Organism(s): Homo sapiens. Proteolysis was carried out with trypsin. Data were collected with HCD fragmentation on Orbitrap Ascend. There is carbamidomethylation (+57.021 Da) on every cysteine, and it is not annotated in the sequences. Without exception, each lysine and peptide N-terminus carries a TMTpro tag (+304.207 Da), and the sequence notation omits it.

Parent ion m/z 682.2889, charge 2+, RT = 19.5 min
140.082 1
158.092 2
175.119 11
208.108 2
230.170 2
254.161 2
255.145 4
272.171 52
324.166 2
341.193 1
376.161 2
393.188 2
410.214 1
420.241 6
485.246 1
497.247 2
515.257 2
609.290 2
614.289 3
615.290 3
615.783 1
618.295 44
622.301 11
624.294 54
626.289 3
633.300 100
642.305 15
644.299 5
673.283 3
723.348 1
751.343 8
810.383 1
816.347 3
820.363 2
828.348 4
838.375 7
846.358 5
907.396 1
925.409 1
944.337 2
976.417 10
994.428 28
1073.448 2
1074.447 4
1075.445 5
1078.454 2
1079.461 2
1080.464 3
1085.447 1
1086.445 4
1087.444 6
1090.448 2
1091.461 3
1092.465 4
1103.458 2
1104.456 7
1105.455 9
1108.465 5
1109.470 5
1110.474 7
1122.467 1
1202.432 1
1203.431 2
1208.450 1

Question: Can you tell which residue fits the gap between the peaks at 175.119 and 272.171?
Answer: The gap comes to 97.052. The residue that fits is proline (P), residue mass 97.053.

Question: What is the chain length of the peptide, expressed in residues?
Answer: Residue count: 9.

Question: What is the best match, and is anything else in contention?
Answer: DSDESSS(+79.97)PR (0.99)

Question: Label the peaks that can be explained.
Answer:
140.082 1 ?
158.092 2 y1-NH3
175.119 11 y1
208.108 2 ?
230.170 2 ?
254.161 2 y2-H2O
255.145 4 y2-NH3
272.171 52 y2
324.166 2 ?
341.193 1 y3-H3PO4
376.161 2 ?
393.188 2 ?
410.214 1 ?
420.241 6 b1
485.246 1 ?
497.247 2 ?
515.257 2 y5-H3PO4
609.290 2 ?
614.289 3 ?
615.290 3 ?
615.783 1 ?
618.295 44 ?
622.301 11 b3
624.294 54 ?
626.289 3 ?
633.300 100 precursor-H3PO4^2
642.305 15 ?
644.299 5 y6-H3PO4
673.283 3 precursor-H2O^2
723.348 1 a4
751.343 8 b4
810.383 1 a5
816.347 3 ?
820.363 2 b5-H2O
828.348 4 ?
838.375 7 b5
846.358 5 y8-H3PO4
907.396 1 b6-H2O
925.409 1 b6
944.337 2 y8
976.417 10 ?
994.428 28 b7-H3PO4
1073.448 2 ?
1074.447 4 ?
1075.445 5 ?
1078.454 2 ?
1079.461 2 ?
1080.464 3 ?
1085.447 1 ?
1086.445 4 ?
1087.444 6 ?
1090.448 2 ?
1091.461 3 ?
1092.465 4 ?
1103.458 2 ?
1104.456 7 ?
1105.455 9 ?
1108.465 5 ?
1109.470 5 ?
1110.474 7 ?
1122.467 1 ?
1202.432 1 ?
1203.431 2 ?
1208.450 1 ?